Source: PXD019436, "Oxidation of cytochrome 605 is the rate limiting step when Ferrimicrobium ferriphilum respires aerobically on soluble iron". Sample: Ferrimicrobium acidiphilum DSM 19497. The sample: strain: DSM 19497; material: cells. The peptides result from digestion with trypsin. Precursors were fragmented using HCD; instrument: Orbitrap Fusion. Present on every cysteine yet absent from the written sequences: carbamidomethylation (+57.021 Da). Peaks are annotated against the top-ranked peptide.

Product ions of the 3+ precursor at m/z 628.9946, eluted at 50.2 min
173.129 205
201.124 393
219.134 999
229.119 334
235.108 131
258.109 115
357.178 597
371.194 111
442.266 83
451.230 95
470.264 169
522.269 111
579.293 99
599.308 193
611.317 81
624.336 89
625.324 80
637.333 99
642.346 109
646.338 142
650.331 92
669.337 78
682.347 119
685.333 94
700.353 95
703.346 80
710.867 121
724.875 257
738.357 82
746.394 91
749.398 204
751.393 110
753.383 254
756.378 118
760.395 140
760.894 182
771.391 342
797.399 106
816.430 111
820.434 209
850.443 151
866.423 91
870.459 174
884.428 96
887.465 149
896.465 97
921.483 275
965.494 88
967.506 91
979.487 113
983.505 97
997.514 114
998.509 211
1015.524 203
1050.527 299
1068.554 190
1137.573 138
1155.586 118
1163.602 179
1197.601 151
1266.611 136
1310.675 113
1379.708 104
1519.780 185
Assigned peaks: y2 = 219.134, b3 = 357.178, a2 = 201.124, b7 = 771.391, b2 = 229.119, b13++ = 724.875, b7-H2O = 753.383, y9 = 1015.524, b5 = 599.308, b14 = 1519.780, b14++ iso1 = 760.894, b8 = 870.459, b4 = 470.264, y8 = 887.465, b14++ = 760.395, int FS = 235.108, b6-H2O = 682.347, int EQ = 258.109, y9-H2O = 997.514, int EQL = 371.194, y7 = 816.430, b14-H2O++ = 751.393, b6 = 700.353, int ALHE = 451.230, y6-H2O = 685.333, a4 = 442.266, y6 = 703.346
Sequence: VEQLETAVQALHEAFSL
How sure: almost certain
Alternative assignments: none close
Modified residues: none | Chemical formula: C84H133N21O28 | Calculated monoisotopic mass: 1883.9629 Da | Intensity explained: 55% | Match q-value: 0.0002 | Organism: Ferrimicrobium acidiphilum | Order taken from the database: V1-E2, H12-E13, S16-L17